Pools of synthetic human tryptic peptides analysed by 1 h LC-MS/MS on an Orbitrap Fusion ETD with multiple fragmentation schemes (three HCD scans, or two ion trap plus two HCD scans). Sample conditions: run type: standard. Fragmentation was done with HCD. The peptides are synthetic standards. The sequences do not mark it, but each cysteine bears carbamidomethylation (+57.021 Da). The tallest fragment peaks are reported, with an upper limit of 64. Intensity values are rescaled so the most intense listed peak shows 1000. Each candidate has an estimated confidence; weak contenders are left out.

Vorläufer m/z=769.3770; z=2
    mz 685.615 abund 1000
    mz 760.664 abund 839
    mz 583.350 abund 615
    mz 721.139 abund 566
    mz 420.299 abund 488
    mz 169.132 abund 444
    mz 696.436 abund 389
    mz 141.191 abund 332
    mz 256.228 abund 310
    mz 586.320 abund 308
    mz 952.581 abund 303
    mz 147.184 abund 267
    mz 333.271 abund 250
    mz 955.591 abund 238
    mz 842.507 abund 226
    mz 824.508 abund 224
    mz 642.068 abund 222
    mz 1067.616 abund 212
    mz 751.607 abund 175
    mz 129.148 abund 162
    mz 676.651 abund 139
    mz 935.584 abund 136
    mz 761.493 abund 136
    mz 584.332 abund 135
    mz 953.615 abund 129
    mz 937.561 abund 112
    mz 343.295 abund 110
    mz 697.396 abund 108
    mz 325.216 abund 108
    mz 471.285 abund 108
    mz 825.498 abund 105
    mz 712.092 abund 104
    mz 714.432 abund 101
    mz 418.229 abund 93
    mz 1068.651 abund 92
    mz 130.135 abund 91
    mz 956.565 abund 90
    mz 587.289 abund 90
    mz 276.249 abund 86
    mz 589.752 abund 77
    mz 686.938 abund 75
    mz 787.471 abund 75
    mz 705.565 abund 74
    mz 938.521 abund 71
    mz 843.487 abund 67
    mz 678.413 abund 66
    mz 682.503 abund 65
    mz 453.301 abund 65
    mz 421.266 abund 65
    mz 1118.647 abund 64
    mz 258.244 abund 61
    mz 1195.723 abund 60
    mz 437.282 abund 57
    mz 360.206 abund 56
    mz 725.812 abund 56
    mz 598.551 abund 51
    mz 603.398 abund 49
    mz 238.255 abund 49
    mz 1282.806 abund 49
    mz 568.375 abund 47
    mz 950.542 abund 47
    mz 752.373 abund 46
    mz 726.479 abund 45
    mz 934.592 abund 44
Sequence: PASSQDQKIYSGEK (tentative)
Measured neutral mass: 1536.739 Da
Ion assignments: nothing assigned